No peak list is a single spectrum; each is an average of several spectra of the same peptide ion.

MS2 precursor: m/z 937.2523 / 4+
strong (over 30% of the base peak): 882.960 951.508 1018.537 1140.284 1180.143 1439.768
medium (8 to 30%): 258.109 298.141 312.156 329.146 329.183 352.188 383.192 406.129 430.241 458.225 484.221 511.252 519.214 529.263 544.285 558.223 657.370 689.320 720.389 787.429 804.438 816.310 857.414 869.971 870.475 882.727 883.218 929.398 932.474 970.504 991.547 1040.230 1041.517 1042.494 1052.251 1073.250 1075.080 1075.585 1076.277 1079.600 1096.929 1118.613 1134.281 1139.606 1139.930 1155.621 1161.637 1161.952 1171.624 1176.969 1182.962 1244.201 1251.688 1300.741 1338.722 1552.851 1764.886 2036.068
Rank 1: SLQEAVM(ox)EEIIKPILPAEWLTSATKFFINPTGR
Confidence: very strong, 99%
Lower-ranked matches: none
PTMs: oxidation on M7 | Bond coverage: 20 of 32 | Protein match: S-adenosylmethionine synthase (metK, P0A817) | Position in protein: 198-230 | Residues the ladder does not order: S1-Q3, M7-I10, P13-I14, P16-E18, A23-T24, P30-R33
Interpreted peaks:
430.241,y4+
544.285,y5+
657.370,y6+
804.438,y7+
951.508,y8+
1079.600,y9+
1251.688,y11+
1338.722,y12+
1439.768,y13+
720.389,y13++
1552.851,y14+
869.971,y15++
2036.068,y18+
1018.537,y18++
1075.080,y19++
1180.143,y21++
1244.201,y22++
1300.741,y23++
1040.230,y27+++
1073.250,y28+++
1096.929,y29+++
329.183,b3+
458.225,b4+
529.263,b5+
1171.624,y21-NH3++
312.156,b3-NH3+
511.252,b5-H2O+
258.109,internal QE
298.141,internal PAE
329.146,internal QEA
406.129,internal M(ox)EE
484.221,internal PAEW
519.214,internal M(ox)EEI
870.475,y15++ isotope
1075.585,y19++ isotope

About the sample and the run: Source organism: Escherichia coli. How were the ions fragmented? By HCD.